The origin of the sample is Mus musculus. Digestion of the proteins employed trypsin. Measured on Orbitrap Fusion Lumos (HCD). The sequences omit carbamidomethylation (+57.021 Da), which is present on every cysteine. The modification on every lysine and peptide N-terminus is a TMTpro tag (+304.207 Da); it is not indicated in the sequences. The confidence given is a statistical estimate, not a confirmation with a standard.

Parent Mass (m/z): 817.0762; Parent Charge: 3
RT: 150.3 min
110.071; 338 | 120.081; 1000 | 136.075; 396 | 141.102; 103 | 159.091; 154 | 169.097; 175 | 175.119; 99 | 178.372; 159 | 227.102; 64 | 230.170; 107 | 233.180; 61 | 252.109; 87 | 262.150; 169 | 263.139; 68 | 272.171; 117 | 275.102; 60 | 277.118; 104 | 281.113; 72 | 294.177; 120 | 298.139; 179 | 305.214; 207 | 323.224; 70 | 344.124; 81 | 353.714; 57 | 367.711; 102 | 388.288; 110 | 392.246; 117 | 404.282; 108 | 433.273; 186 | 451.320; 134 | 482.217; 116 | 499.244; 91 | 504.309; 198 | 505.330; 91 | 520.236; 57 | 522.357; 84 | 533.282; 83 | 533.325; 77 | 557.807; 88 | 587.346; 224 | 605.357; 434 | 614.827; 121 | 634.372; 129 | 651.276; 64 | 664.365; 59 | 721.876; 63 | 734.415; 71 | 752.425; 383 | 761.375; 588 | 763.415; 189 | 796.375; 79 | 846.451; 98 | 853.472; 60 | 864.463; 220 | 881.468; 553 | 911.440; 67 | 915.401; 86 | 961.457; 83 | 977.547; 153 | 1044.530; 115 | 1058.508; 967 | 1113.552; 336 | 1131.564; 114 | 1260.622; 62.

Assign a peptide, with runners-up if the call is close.
1. QATFEYSFIPAEPMGGRPF, high, 99%

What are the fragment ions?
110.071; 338 ? | 120.081; 1000 imm(F) | 136.075; 396 imm(Y) | 141.102; 103 internal PA-CO | 159.091; 154 ? | 169.097; 175 internal PA | 175.119; 99 ? | 178.372; 159 ? | 227.102; 64 internal EP | 230.170; 107 ? | 233.180; 61 ? | 252.109; 87 ? | 262.150; 169 ? | 263.139; 68 y(2) | 272.171; 117 ? | 275.102; 60 ? | 277.118; 104 internal FE | 281.113; 72 ? | 294.177; 120 ? | 298.139; 179 internal PAE | 305.214; 207 whole tag | 323.224; 70 ? | 344.124; 81 ? | 353.714; 57 ? | 367.711; 102 ? | 388.288; 110 ? | 392.246; 117 ? | 404.282; 108 ? | 433.273; 186 b(1) | 451.320; 134 ? | 482.217; 116 ? | 499.244; 91 internal PMGGR | 504.309; 198 b(2) | 505.330; 91 ? | 520.236; 57 ? | 522.357; 84 ? | 533.282; 83 y(5) | 533.325; 77 ? | 557.807; 88 ? | 587.346; 224 b(3)-H2O | 605.357; 434 b(3) | 614.827; 121 ? | 634.372; 129 ? | 651.276; 64 ? | 664.365; 59 ? | 721.876; 63 ? | 734.415; 71 b(4)-H2O | 752.425; 383 b(4) | 761.375; 588 y(7) | 763.415; 189 ? | 796.375; 79 ? | 846.451; 98 ? | 853.472; 60 a(5) | 864.463; 220 ? | 881.468; 553 b(5) | 911.440; 67 ? | 915.401; 86 ? | 961.457; 83 y(9) | 977.547; 153 ? | 1044.530; 115 b(6) | 1058.508; 967 y(10) | 1113.552; 336 b(7)-H2O | 1131.564; 114 b(7) | 1260.622; 62 b(8)-H2O.

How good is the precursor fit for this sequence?
-1.7 ppm, based on a calculated m/z of 817.0776.

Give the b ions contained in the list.
b1, b2, b3, b4, b5, b6 and b7.